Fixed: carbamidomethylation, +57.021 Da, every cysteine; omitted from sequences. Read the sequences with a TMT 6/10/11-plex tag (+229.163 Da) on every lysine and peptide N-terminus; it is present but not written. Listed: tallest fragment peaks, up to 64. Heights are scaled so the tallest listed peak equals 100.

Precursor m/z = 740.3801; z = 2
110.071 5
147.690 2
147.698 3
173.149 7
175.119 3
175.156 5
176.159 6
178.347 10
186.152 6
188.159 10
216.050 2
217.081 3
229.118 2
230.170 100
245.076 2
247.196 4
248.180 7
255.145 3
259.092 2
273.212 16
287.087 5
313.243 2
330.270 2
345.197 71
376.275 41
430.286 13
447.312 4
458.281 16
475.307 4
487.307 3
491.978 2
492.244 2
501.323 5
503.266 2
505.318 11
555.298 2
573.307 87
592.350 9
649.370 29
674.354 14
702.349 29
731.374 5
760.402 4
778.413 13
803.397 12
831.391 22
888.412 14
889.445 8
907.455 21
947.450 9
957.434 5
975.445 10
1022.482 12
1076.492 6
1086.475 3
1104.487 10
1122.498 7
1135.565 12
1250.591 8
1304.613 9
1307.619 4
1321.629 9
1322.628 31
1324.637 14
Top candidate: DLDEEGSEK - near certain
Modified residues: only the fixed ones
Elemental formula: C56[13C]8H104N12[15N]2O25
Calculated mass: 1478.7506 Da
Mass error: -3.4 ppm
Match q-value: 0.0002
Taxon: Homo sapiens
Neutral mass: 1478.746 Da
Order taken from the database: none
Peak assignments: [(217.081, "internal-SE"), (229.118, "internal-LD"), (230.170, "intact tag"), (245.076, "internal-DE"), (259.092, "internal-EE"), (345.197, "b1"), (376.275, "y1"), (430.286, "a2"), (458.281, "b2"), (487.307, "y2-H2O"), (505.318, "y2"), (555.298, "b3-H2O"), (573.307, "b3"), (592.350, "y3"), (649.370, "y4"), (674.354, "a4"), (702.349, "b4"), (731.374, "precursor-H2O²⁺"), (760.402, "y5-H2O"), (778.413, "y5"), (803.397, "a5"), (831.391, "b5"), (888.412, "b6"), (889.445, "y6-H2O"), (907.455, "y6"), (947.450, "a7"), (957.434, "b7-H2O"), (975.445, "b7"), (1022.482, "y7"), (1076.492, "a8"), (1086.475, "b8-H2O"), (1104.487, "b8"), (1135.565, "y8")]

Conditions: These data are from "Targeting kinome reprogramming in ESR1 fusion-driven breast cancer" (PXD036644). The study covers Homo sapiens and Mus musculus. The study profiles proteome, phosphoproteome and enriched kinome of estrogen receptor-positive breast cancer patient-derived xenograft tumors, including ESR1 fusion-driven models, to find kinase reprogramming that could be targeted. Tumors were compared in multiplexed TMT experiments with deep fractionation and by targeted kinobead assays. Sample conditions: material: patient-derived xenograft tumor; clinical group: ER-positive breast cancer; fraction: 04. Proteolytic enzyme: trypsin. Acquisition: HCD on LTQ Orbitrap.